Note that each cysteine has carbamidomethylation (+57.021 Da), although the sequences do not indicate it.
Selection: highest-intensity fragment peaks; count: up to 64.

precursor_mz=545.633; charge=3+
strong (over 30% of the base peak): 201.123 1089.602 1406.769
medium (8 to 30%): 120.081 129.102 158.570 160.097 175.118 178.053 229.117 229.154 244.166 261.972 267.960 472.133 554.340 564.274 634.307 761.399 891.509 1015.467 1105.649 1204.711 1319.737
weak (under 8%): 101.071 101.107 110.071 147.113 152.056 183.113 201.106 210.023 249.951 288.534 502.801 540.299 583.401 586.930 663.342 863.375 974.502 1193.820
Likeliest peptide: DLSDVTLGQFAGKRK
Estimated confidence: 98%
Formula: C71H119N21O23 | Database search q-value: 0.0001 | Source protein: Thiol peroxidase (tpx, P0A864) | Location: 34-48 | Neutral mass: 1633.877 Da | Order not shown by the fragments: D1-L2, G8-R14
What each peak is:
  1406.769 y13
  201.123 a2
  129.102 y1-H2O
  1204.711 y11
  1105.649 y10
  1319.737 y12
  229.117 b2
  891.509 y8
  120.081 imm F
  147.113 y1
  502.801 y9++
  101.107 imm K
  101.071 imm Q

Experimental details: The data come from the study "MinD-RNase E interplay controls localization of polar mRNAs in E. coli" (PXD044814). Taxonomy: Escherichia coli. Conditions of this sample: strain: chi1488 (minicell-producing); material: minicells (cell poles); extract: anti-GFP pull-down of MS2-GFP-bound RNA, on-bead tryptic digest. The protease here was trypsin. Instrument used: Q Exactive Plus. The peak lists were processed by MaxQuant, which moves fragments of known charge to their 1+ m/z.